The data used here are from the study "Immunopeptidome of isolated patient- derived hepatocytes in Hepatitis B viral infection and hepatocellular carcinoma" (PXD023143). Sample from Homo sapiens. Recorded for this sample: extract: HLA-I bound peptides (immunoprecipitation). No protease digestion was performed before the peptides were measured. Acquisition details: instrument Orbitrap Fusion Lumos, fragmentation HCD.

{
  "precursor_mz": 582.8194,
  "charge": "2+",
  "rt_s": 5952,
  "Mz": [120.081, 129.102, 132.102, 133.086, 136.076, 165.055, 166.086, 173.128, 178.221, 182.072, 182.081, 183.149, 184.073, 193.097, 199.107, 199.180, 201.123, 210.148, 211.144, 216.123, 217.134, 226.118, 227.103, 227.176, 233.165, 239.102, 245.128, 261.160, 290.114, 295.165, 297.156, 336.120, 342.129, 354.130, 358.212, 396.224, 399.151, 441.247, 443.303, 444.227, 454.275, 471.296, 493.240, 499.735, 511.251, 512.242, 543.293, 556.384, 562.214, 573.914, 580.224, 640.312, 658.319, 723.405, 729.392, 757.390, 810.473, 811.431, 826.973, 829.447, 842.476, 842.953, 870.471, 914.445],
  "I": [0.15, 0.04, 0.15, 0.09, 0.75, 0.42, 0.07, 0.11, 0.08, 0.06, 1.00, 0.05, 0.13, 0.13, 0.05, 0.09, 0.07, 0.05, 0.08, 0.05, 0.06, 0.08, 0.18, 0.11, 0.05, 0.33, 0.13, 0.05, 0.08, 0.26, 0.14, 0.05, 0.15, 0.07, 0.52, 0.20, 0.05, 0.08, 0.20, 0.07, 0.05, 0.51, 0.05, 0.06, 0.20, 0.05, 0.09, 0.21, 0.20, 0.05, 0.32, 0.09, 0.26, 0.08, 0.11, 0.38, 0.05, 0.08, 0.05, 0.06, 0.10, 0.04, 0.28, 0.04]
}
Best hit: FPQAVDVLLY
Confidence: high
Modifications: none | Elemental formula: C57H85N11O15 | Monoisotopic mass: 1163.6227 Da | Error: +1.4 ppm | Share of listed intensity explained: 43% | Cleavages seen: 7 of 9 | Protein: DENN domain-containing protein 3 (DENND3, A2RUS2) | Residues: 890-899 | Taxon: Homo sapiens | Precursor neutral mass: 1163.624 Da
Annotated peaks: 182.08 y1, 295.17 y2, 245.13 b2, 444.23 b4, 543.29 b5, 658.32 b6, 757.39 b7, 870.47 b8, 640.31 b6-H2O, 217.13 a2, 729.39 a7, 842.48 a8, 297.16 internal PQA, 396.22 internal PQAV, 511.25 internal PQAVD, 120.08 imm(F), 136.08 imm(Y)
Likely co-fragmented peptide: LPFLLPEDGY, 2+, precursor 582.30. Ions: 211.14 b2, 239.10 y2, 354.13 y3, 358.21 b3, 471.30 b4, 580.22 y5, 810.47 b7